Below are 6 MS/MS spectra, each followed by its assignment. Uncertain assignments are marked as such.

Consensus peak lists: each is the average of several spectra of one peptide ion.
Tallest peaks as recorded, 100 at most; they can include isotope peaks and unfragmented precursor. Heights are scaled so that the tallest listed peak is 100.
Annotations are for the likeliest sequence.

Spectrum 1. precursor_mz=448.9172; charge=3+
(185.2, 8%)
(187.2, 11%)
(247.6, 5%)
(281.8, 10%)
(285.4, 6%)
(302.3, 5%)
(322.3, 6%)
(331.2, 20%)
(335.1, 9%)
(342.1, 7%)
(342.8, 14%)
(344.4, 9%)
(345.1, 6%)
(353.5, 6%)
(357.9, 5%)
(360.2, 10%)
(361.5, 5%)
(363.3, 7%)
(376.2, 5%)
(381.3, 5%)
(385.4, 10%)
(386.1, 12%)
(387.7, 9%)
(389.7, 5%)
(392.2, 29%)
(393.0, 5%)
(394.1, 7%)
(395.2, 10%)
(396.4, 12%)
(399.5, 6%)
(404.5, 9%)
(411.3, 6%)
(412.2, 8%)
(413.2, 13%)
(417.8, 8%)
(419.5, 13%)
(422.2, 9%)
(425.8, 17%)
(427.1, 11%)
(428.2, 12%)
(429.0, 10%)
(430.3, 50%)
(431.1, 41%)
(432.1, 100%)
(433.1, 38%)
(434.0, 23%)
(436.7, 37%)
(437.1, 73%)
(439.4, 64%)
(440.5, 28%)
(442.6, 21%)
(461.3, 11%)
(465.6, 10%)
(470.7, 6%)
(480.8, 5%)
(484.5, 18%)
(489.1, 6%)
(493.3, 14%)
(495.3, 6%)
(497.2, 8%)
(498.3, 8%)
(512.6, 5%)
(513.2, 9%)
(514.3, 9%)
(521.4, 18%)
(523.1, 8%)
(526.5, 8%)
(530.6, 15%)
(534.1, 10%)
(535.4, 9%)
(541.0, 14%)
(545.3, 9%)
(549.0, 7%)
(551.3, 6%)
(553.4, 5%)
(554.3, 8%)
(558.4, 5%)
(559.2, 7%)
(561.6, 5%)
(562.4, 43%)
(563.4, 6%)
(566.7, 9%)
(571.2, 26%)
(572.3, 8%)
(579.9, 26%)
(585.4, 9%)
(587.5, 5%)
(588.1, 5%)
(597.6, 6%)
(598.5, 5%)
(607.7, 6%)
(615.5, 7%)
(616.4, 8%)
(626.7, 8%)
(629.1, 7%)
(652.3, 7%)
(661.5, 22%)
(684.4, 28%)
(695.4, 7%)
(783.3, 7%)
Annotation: 187.2 b2, 331.2 y6(2+), 342.8 b7(2+), 360.2 y3, 385.4 b4, 387.7 y7(2+), 392.2 b8(2+), 461.3 y4, 493.3 b10(2+), 530.6 y10(2+), 562.4 y5, 563.4 y5 M+1, 579.9 y11(2+), 661.5 y6, 684.4 b7
Call: GEVVDAIVTTVNK
Match confidence: near certain
Not ruled out: none in contention
Theoretical neutral mass: 1343.7296 Da | Source protein: DNA-directed RNA polymerase II subunit rpb7 (rpb7, O14459)

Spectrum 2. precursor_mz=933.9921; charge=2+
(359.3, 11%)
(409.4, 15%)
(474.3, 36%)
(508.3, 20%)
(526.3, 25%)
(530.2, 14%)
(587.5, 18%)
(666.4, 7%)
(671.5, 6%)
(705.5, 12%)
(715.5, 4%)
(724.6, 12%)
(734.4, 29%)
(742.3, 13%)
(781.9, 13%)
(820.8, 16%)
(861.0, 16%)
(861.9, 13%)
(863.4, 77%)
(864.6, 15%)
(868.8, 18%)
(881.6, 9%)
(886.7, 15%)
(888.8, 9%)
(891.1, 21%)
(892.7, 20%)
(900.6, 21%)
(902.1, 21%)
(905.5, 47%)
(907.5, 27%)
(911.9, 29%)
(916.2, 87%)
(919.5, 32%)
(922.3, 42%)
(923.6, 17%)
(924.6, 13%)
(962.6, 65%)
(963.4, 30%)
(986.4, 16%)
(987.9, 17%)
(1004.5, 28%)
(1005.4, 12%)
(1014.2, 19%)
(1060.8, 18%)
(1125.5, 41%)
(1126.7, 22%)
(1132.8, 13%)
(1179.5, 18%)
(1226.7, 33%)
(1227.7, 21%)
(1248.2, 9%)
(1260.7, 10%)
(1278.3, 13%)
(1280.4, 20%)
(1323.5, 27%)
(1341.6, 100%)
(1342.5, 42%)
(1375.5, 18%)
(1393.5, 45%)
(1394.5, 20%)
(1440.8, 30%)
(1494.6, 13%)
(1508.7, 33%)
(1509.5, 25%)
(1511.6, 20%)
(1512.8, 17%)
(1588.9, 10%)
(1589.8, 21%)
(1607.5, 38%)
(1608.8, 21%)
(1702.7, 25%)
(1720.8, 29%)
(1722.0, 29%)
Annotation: 359.3 y3, 474.3 y4, 508.3 b5-H2O, 526.3 b5, 587.5 y5, 671.5 y11(2+), 734.4 y6, 742.3 b7, 863.4 y7, 864.6 y7 M+1, 905.5 b8, 962.6 y8, 963.4 y8 M+1, 986.4 b9-H2O, 1004.5 b9, 1005.4 b9 M+1, 1125.5 y9, 1126.7 y9 M+1, 1226.7 y10, 1227.7 y10 M+1, 1341.6 y11, 1342.5 y11 M+1, 1440.8 y12, 1508.7 b13, 1509.5 b13 M+1, 1511.6 y13, 1589.8 b14-H2O, 1720.8 b15, 1722.0 b15 M+1
Call: EIIAVDTYVEM(ox)LDVLK
Match confidence: near certain
Not ruled out: none in contention
Theoretical neutral mass: 1865.9696 Da | Source protein: Uncharacterized methyltransferase C25B8.09 (SPAC25B8.09, Q9UTA9)

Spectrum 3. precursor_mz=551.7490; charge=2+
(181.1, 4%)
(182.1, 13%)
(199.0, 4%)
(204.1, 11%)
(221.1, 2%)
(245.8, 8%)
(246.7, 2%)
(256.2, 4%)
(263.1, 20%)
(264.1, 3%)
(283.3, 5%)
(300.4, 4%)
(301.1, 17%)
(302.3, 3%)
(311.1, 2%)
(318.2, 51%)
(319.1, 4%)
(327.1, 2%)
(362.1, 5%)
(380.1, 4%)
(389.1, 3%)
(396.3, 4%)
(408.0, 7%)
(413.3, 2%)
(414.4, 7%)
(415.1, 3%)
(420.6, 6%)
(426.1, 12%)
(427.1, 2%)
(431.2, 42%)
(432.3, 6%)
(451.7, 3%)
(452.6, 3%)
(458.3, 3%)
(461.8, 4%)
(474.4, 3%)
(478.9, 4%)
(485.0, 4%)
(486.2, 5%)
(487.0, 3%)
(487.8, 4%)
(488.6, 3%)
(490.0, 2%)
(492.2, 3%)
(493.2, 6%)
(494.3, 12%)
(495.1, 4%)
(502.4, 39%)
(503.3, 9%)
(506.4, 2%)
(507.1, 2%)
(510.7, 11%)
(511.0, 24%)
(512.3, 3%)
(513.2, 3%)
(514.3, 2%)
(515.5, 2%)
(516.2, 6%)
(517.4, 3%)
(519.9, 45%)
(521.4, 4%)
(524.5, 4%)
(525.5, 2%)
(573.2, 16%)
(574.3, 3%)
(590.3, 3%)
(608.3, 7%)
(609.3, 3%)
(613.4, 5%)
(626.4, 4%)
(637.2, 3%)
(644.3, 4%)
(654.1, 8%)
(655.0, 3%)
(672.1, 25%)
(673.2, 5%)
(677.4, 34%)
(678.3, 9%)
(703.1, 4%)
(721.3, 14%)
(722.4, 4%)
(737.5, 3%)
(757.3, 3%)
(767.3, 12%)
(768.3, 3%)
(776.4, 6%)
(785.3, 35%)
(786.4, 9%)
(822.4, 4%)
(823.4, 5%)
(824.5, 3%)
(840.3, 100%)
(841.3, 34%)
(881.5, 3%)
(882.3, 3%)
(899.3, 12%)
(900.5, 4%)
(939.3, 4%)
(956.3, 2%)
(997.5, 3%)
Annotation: 204.1 y2, 263.1 b2, 301.1 y3-NH3, 318.2 y3, 408.0 b3-H2O, 426.1 b3, 427.1 b3 M+1, 431.2 y4, 432.3 y4 M+1, 494.3 y8(2+), 573.2 b4, 574.3 b4 M+1, 654.1 b5-H2O, 655.0 b5-H2O M+1, 672.1 b5, 673.2 b5 M+1, 677.4 y6, 678.3 y6 M+1, 767.3 b6-H2O, 768.3 b6-H2O M+1, 785.3 b6, 786.4 b6 M+1, 823.4 y7-NH3, 824.5 y7-NH3 M+1, 840.3 y7, 841.3 y7 M+1, 882.3 b7-NH3, 899.3 b7, 939.3 b8-NH3, 956.3 b8
Call: DM(ox)YM(ox)VINGK
Match confidence: near certain
Not ruled out: none in contention
Theoretical neutral mass: 1101.4835 Da | Source protein: Probable cytochrome b5 1 (SPBC29A10.16c, O94391)

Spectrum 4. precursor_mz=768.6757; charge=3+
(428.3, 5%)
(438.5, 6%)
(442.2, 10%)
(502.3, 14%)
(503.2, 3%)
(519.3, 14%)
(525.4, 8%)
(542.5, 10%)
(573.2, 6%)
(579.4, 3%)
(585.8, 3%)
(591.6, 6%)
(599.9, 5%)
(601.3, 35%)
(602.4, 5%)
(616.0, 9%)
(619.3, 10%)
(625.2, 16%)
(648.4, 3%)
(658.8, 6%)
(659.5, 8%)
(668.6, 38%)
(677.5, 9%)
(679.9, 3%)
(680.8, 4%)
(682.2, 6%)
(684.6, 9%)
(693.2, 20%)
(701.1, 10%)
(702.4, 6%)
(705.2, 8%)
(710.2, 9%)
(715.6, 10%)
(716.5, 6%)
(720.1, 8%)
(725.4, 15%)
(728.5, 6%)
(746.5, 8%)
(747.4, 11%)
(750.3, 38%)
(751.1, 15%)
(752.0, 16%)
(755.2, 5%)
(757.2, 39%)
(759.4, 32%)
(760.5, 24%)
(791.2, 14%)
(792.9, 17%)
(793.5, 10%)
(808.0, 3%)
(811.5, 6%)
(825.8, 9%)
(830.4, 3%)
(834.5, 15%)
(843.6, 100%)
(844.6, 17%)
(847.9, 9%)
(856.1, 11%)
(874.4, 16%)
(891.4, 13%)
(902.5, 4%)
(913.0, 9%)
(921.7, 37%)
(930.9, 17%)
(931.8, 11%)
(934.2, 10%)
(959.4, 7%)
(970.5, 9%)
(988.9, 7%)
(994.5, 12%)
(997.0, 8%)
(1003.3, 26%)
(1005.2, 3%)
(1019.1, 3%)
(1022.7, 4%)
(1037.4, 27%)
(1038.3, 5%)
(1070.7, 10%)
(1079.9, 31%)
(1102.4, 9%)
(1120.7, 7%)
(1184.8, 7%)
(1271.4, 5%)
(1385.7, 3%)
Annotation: 502.3 b5-H2O, 503.2 b5-H2O M+1, 519.3 y9(2+), 525.4 y5, 601.3 b6-H2O, 602.4 b6-H2O M+1, 619.3 b6, 693.2 y12(2+), 702.4 b7-H2O, 757.2 y14(2+), 759.4 y7, 791.2 b8, 792.9 y15(2+), 808.0 b16-H2O(2+), 830.4 b9-H2O, 834.5 y16-H2O(2+), 843.6 y16(2+), 874.4 y8, 921.7 y18(2+), 934.2 b18(2+), 997.0 b20-H2O(2+), 1003.3 y19(2+), 1037.4 y9, 1038.3 y9 M+1, 1070.7 b21-H2O(2+), 1079.9 b21(2+), 1120.7 b12, 1271.4 y11, 1385.7 y12
Call: EAVYGVTAGANSFYDSM(ox)SSGFK
Match confidence: near certain
Not ruled out: none in contention
Theoretical neutral mass: 2303.0052 Da | Source protein: Intermembrane lipid transfer protein vps1302 (vps1302, O42926)

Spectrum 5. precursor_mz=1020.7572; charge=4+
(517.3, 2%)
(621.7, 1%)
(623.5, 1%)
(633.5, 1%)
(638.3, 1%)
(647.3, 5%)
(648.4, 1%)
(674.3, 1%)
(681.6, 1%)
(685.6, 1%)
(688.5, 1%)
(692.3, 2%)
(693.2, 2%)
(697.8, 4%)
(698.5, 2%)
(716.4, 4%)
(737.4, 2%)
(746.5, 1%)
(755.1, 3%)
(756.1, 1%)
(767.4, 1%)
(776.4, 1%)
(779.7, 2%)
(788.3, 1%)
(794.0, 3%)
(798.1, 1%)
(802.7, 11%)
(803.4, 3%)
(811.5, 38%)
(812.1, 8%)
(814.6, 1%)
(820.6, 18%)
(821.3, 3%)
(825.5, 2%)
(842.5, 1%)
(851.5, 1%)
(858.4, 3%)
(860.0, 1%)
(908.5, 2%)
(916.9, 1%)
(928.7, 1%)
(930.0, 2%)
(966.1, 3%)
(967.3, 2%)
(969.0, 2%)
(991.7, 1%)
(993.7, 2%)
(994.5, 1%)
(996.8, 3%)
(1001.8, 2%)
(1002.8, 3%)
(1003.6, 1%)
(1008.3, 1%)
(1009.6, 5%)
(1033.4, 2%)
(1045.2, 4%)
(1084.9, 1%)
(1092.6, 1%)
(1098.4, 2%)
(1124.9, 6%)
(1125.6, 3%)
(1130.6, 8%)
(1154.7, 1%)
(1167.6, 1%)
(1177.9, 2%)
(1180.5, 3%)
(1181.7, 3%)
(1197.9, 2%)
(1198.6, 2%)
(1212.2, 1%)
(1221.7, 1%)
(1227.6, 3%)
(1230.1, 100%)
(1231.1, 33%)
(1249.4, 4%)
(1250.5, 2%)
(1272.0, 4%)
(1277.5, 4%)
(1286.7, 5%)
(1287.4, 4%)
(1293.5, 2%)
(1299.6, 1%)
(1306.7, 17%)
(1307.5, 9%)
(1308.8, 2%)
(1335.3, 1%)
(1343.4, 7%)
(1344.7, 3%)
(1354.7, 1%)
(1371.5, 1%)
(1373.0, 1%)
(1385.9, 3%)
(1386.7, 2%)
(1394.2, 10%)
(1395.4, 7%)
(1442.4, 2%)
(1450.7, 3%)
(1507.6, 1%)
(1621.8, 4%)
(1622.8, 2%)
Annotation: 517.3 b10(2+), 647.3 b12(2+), 692.3 b7, 802.7 b15-H2O(2+), 811.5 b15(2+), 820.6 y22(3+), 966.1 y17(2+), 1009.6 y18(2+), 1045.2 y19(2+), 1180.5 b11, 1181.7 y21(2+), 1230.1 y22(2+), 1286.7 y23(2+), 1293.5 b12, 1394.2 y25(2+), 1450.7 y26(2+), 1621.8 b15, 1622.8 b15 M+1
Call: HLPTGDAPPM(ox)FITNIPLC(cam)ASGVFTGTFVVSM(ox)RPYPEK
Match confidence: very likely
Not ruled out: none in contention
Theoretical neutral mass: 4078.9995 Da | Source protein: Putative hydro-lyase C5H10.01 (SPAC5H10.01, Q09674)

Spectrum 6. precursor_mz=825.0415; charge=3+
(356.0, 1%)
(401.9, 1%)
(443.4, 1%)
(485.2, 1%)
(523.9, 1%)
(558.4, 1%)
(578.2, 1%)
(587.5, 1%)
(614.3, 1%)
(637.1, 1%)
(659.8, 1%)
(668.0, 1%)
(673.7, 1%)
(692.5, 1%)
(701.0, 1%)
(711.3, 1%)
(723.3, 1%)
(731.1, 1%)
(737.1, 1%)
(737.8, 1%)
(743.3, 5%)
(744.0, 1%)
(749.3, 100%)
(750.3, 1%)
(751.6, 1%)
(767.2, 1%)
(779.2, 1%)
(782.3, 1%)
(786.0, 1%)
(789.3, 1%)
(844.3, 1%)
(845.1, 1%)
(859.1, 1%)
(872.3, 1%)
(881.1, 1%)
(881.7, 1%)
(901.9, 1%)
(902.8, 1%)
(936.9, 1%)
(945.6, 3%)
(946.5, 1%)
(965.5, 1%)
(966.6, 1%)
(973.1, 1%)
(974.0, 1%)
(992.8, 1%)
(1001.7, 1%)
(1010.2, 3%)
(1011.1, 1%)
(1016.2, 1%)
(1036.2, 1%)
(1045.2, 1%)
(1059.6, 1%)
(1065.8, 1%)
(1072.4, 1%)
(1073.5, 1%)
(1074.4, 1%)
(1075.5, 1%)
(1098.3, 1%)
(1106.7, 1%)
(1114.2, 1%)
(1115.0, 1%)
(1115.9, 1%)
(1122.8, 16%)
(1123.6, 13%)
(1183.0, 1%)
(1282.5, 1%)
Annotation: 749.3 y19(3+), 945.6 y16(2+), 1010.2 y17(2+), 1122.8 y19(2+)
Call: EVPEEEETEEVKNEEDDKAPK
Match confidence: toss-up
Not ruled out: none in contention

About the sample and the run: The sample analysed here came from Schizosaccharomyces pombe. Fragmentation technique: CID. Expect fragment mass errors of up to 0.5 m/z.